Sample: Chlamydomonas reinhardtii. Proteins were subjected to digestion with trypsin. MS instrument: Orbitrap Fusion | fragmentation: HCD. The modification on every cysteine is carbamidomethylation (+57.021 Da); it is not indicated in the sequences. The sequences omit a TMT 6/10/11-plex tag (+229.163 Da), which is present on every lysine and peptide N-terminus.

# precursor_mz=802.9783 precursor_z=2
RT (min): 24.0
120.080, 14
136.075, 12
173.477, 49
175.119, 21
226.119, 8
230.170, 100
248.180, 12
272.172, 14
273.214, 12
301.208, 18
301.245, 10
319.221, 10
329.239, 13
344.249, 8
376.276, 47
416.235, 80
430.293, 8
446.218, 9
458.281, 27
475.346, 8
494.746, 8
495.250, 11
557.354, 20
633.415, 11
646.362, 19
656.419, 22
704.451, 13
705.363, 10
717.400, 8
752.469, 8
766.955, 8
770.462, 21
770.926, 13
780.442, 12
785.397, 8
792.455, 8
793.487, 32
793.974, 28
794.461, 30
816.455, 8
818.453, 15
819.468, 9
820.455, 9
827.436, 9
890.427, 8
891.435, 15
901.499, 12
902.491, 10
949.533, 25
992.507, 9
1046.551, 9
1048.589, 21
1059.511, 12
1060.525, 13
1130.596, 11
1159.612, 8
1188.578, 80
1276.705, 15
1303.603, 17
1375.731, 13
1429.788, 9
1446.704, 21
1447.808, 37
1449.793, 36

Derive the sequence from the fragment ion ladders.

Precursor at m/z 802.9783 and 2+, hence neutral mass 1603.942 Da.

The y series is read from the C-terminus and starts from water plus a proton (19.018):
y1 376.276: +357.258 = K(+229.16)
y2 475.346: +99.070 = V
y4 633.415: +158.069 = a mass that would fit A + S, or G + T
y5 704.451: +71.036 = A
y7 949.533: +245.082 = a mass that would fit M + N
y ion 1276.705: +327.172 = a stretch that the mass alone does not identify
Step from the last y ion to MH+: 328.24 = V with the terminal +229.16

b ladder from the N-terminus, baseline proton = 1.007:
b1 329.239: +328.232 = V with the terminal +229.16
b2 458.281: +129.042 = E
b3 557.354: +99.073 = V
b4 656.419: +99.065 = V
b5 770.462: +114.043 = N
b6 901.499: +131.037 = M
b ion 1130.596: +229.097 = a mass that would fit Q + T
Beyond the last b ion, up to the whole peptide (MH+, less water): 456.34 = a mass that would fit K(+229.16) + V

Together the steps give VEVVNMA{158.069}VK, with each open stretch written as its mass.

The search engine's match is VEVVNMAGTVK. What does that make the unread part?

158.069 Da is GT, whose residues add up to 158.069.
Calculated mass 1603.937 Da; observed 1603.942 Da.

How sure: very strong, 99%
Assigned peaks: tag ion 230.170; a1 301.245; b1 329.239; y1 376.276; a2 430.293; b2 458.281; y2 475.346; b3 557.354; y4 633.415; b4 656.419; y5 704.451; b5 770.462; precursor-H2O++ 793.974; precursor-NH3++ 794.461; b6 901.499; y7 949.533; b9 1130.596; y10 1276.705